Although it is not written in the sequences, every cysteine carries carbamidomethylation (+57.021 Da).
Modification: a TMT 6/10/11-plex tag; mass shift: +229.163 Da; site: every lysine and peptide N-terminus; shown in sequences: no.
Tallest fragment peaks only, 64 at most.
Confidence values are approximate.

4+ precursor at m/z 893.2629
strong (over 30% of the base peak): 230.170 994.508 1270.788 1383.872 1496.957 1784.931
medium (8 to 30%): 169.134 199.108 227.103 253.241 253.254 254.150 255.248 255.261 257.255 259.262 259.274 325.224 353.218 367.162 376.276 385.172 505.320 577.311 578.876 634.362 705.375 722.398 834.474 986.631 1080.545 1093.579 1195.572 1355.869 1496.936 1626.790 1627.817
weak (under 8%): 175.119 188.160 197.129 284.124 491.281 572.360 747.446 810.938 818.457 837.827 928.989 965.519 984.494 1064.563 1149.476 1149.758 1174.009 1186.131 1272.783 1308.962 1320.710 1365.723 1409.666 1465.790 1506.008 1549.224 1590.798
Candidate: KASLQIGNILPVGVMPEGTIVCSLEEK
Estimated probability: 0.99
Could also be: none
Chemical formula: C150[13C]12H276N35[15N]3O46S2; Monoisotopic mass: 3569.0181 Da; Error: +1.2 ppm; Intensity explained: 48%; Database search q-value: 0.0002; Stretches of unproven order: K1-Q5, I6-G7, P11-I20
Fragment matches: 230.170 [intact tag], 254.150 [int(PVG)], 284.124 [int(PEG)], 353.218 [int(PVGV)], 376.276 [y1], 385.172 [int(PEGT)], 505.320 [y2], 578.876 [b7^2+], 634.362 [y3], 747.446 [y4], 834.474 [y5], 986.631 [b5], 994.508 [y6], 1093.579 [y7], 1270.788 [b8], 1355.869 [a9], 1383.872 [b9], 1496.957 [b10]

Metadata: The origin of the sample is Mytilus galloprovincialis. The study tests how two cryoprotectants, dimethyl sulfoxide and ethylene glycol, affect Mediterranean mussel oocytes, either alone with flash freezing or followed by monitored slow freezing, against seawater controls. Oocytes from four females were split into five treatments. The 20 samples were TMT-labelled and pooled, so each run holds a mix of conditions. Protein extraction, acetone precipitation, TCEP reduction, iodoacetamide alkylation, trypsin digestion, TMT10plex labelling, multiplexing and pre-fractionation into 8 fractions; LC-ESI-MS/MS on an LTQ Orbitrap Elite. Conditions of this sample: material: oocytes; multiplexed conditions: seawater control, DMSO 1.5 M, ethylene glycol 1.5 M, each cryoprotectant with flash freezing or monitored slow freezing; fraction: 7. Protease: trypsin. Note that the instrument was LTQ Orbitrap Elite.